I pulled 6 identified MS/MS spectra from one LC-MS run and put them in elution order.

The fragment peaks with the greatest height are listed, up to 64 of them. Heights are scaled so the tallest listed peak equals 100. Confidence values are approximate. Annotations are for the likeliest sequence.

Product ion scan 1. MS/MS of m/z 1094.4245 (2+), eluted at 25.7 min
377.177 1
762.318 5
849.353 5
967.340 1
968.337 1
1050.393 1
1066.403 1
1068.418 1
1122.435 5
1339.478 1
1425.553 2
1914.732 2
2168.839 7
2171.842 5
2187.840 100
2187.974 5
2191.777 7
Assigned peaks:
y3 +DSR 377.177
y6 +PQC[Carbamidomethyl] 762.318
y7 +S 849.353
y10 +GSE 1122.435
y17 1914.732
b8 967.340
b9 +V 1066.403
precursor 2187.840
Top hit: C[Carbamidomethyl]LAC[Carbamidomethyl]SC[Carbamidomethyl]NTVGSESPQC[Carbamidomethyl]DSR, probability 0.90
Backbone bonds with an ion: 6 of 18
Measured neutral mass: 2186.834 Da

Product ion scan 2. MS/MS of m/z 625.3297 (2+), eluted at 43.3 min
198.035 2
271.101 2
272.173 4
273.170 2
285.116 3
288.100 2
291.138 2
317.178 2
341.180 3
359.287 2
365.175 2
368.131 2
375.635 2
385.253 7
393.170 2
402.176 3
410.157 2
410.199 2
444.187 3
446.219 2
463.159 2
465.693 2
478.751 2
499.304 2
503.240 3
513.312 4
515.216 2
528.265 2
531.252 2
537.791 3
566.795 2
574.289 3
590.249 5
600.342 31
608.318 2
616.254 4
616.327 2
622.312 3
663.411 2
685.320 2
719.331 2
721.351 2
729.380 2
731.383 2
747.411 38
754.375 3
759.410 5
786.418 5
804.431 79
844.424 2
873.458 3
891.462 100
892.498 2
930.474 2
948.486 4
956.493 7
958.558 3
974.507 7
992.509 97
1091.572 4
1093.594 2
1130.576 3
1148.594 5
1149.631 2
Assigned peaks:
y2 +PR 272.173
y3 +I 385.253
y4 +Q 513.312
y5 +S 600.342
y6 +F 747.411
y7 +G 804.431
y8 +S 891.462
y9 +T 992.509
y10 +V 1091.572
y11 +G 1148.594
b5 446.219
b6 +G 503.240
y7-H2O 786.418
y8-H2O 873.458
y9-H2O 974.507
y11-H2O 1130.576
b4-H2O 341.180
b8-H2O 719.331
precursor-H2O²⁺ 616.327
Top hit: TGVTSGFSQIPR, probability 0.99
Backbone bonds with an ion: 10 of 11
Measured neutral mass: 1248.645 Da

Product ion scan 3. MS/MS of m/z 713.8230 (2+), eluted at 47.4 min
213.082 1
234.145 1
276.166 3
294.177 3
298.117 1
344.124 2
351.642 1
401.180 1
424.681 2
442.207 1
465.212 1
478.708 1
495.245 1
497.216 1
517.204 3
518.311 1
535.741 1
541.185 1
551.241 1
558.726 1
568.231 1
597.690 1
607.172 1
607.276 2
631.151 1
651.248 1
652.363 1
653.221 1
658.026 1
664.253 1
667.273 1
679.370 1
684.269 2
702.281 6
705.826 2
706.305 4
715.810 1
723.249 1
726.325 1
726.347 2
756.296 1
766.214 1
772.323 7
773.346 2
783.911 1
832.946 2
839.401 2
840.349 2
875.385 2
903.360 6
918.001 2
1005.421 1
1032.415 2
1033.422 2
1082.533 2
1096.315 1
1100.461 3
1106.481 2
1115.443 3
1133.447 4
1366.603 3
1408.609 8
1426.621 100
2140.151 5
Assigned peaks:
y2 +FK 294.177
y6 726.347
b6 772.323
b7 +M 903.360
b8 +E 1032.415
b9 +T 1133.447
y2-H2O 276.166
b5-NH3 684.269
b9-H2O 1115.443
b9-NH3²⁺ 558.726
precursor 1426.621
b8 13C 1033.422
Top hit: RQDWDAMETFK, probability 0.90
Backbone bonds with an ion: 5 of 10
Measured neutral mass: 1425.631 Da

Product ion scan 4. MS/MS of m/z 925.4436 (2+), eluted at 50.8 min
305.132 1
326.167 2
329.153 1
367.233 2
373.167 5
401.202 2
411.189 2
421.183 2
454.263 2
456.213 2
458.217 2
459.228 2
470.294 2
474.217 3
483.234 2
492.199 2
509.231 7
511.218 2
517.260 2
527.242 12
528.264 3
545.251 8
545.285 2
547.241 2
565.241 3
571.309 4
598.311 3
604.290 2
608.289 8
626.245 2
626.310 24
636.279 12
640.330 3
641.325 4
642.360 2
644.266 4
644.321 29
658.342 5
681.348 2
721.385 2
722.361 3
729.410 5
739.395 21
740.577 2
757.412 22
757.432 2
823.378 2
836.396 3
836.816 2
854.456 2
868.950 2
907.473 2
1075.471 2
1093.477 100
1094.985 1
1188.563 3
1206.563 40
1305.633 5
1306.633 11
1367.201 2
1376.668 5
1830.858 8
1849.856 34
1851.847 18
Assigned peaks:
y5 565.241
y6 +A 636.279
y8 +TV 836.396
y10 +PC[Carbamidomethyl] 1093.477
y10²⁺ 547.241
y11 +L 1206.563
y12 +V 1305.633
y13 +A 1376.668
b4 373.167
b5 +T 474.217
b6 +A 545.251
b7 +V 644.321
b8 +L 757.412
b9 +P 854.456
y10-H2O 1075.471
y11-H2O 1188.563
y16-H2O²⁺ 823.378
b5-H2O 456.213
b6-H2O 527.242
b7-H2O 626.310
b8-H2O 739.395
a6 517.260
a8 729.410
int. ETAV 401.202
int. PC[Carbamidomethyl]TVAD 644.266
Top hit: SVGETAVLPC[Carbamidomethyl]TVADSTDK, probability 0.99
Backbone bonds with an ion: 9 of 17
Measured neutral mass: 1848.873 Da

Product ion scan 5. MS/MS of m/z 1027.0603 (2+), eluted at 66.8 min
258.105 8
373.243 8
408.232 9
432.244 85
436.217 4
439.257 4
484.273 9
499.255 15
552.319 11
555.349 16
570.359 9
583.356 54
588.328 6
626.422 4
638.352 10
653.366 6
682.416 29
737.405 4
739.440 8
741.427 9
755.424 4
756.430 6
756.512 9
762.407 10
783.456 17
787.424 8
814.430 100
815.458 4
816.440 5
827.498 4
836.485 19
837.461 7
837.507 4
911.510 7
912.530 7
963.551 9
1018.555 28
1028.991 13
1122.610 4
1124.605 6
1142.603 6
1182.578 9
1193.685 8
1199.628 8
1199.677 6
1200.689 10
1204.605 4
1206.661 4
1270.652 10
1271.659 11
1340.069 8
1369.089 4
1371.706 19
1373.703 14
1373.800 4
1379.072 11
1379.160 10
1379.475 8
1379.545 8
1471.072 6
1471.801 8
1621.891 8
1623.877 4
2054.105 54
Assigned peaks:
y4 432.244
y6 +GV 588.328
y8 +PE 814.430
y11 +NTI 1142.603
y12 +G 1199.628
y13 +A 1270.652
y14 +T 1371.706
b4 484.273
b5 +V 583.356
b6 +V 682.416
b7 +T 783.456
b9 +AG 911.510
b16 1621.891
y11-H2O 1124.605
y12-NH3 1182.578
b8-H2O 836.485
b8-NH3 837.461
a5 555.349
precursor-NH3²⁺ 1018.555
int. EQ 258.105
y13 13C 1271.659
Top hit: ILEQVVTAGNTIPEGVPSTK, probability 0.90
Backbone bonds with an ion: 9 of 19
Measured neutral mass: 2052.106 Da

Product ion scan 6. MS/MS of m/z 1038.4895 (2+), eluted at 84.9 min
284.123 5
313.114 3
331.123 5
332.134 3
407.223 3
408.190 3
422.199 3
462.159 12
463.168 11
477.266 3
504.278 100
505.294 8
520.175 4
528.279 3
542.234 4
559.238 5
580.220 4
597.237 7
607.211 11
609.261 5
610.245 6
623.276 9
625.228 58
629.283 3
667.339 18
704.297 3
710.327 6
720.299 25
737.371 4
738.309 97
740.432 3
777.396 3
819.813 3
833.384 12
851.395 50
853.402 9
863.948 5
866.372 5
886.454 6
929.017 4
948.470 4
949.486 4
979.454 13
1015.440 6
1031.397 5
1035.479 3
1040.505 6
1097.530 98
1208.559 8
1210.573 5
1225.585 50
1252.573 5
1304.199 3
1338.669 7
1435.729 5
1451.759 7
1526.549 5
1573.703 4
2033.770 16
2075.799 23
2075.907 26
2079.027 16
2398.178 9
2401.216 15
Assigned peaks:
y3 +PYK 407.223
y4 +P 504.278
y5 +Y 667.339
y9 1097.530
y10 +Q 1225.585
y11 +I 1338.669
y12 +L 1451.759
b3 +DSQ 331.123
b4 +M 462.159
b5 +Y 625.228
b6 +L 738.309
b7 +I 851.395
b8 +Q 979.454
y10-NH3 1208.559
b3-H2O 313.114
b5-H2O 607.211
b6-H2O 720.299
b7-H2O 833.384
int. PDA 284.123
int. FYP 408.190
Top hit: DSQMYLIQPDAFYPPYK, probability 0.99
Backbone bonds with an ion: 9 of 16
Measured neutral mass: 2074.964 Da

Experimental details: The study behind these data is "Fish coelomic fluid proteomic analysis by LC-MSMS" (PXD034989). Proteolysis was carried out with trypsin. Measurements were performed with timsTOF Pro as the instrument.